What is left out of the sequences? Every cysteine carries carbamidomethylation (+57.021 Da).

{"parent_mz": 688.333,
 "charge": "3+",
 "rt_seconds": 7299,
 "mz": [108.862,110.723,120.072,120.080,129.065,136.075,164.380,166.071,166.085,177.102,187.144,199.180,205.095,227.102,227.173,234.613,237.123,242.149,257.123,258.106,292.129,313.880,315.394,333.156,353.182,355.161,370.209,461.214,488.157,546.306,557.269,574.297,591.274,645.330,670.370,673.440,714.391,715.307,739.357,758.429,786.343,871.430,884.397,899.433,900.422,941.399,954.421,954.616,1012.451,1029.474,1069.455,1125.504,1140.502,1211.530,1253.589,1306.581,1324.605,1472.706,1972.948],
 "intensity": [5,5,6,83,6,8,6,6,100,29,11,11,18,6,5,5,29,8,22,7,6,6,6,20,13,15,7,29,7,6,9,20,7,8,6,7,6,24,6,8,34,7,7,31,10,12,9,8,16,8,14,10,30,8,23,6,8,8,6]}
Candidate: GFQQILAGEYDHLPEQAF
Posterior probability: 90%
Not ruled out: none close
Theoretical neutral mass: 2061.9796 Da
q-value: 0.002
Protein: ATP synthase F(1) complex subunit beta, mitochondrial (ATP5F1B, P06576)
Observed mass: 2061.977 Da
Peptide ends: one end was not made by the enzyme
What each peak is: y1 166.085 | y2 237.123 | y5 591.274 | b2 205.095 | b3 333.156 | b4 461.214 | b5 574.297 | b13 1472.706 | b5-NH3 557.269 | a2 177.102 | a5 546.306 | internal AG 129.065 | internal IL-CO 199.180 | internal PE 227.102 | internal IL 227.173 | internal QI 242.149 | internal QQ 257.123 | internal EQ 258.106 | internal PEQ 355.161 | internal QQI 370.209 | imm F 120.080 | imm Y 136.075

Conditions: Sample: Homo sapiens. The study asks which post-translational modifications leucyl-tRNA synthetase (LARS) acquires when cells are stimulated with amino acids, linked to its lysosomal, mTORC1-activating role. FLAG-tagged LARS expressed in HEK293T cells was affinity-purified after 24 h amino acid starvation or after 1 h amino acid restimulation, and the LARS gel band was analysed for phosphorylation. Recorded for this sample: strain: HEK293T; material: cells; genotype: overexpression of FLAG-tagged LARS; extract: anti-FLAG affinity purification, in-gel digest of LARS band. Protein digestion was performed with trypsin. Run on Orbitrap Eclipse.